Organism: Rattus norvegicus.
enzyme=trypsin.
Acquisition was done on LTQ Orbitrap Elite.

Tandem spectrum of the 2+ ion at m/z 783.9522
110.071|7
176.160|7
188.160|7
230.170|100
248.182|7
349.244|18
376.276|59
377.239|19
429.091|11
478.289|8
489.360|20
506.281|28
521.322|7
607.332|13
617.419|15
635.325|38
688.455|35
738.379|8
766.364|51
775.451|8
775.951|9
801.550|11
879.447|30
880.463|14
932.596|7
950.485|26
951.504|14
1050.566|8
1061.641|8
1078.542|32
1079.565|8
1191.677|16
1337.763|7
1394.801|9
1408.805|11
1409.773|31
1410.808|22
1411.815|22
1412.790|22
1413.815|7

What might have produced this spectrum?
[TMT6plex]-FEEMIAQIK[TMT6plex] (prob. 99%)

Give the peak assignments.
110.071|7 [unknown]
176.160|7 [unknown]
188.160|7 [unknown]
230.170|100 [tag ion]
248.182|7 [unknown]
349.244|18 [a1]
376.276|59 [y1]
377.239|19 [b1]
429.091|11 [unknown]
478.289|8 [a2]
489.360|20 [y2]
506.281|28 [b2]
521.322|7 [unknown]
607.332|13 [a3]
617.419|15 [y3]
635.325|38 [b3]
688.455|35 [y4]
738.379|8 [unknown]
766.364|51 [b4]
775.451|8 [unknown]
775.951|9 [unknown]
801.550|11 [unknown]
879.447|30 [b5]
880.463|14 [unknown]
932.596|7 [unknown]
950.485|26 [b6]
951.504|14 [unknown]
1050.566|8 [unknown]
1061.641|8 [unknown]
1078.542|32 [b7]
1079.565|8 [unknown]
1191.677|16 [unknown]
1337.763|7 [unknown]
1394.801|9 [unknown]
1408.805|11 [unknown]
1409.773|31 [unknown]
1410.808|22 [unknown]
1411.815|22 [unknown]
1412.790|22 [unknown]
1413.815|7 [unknown]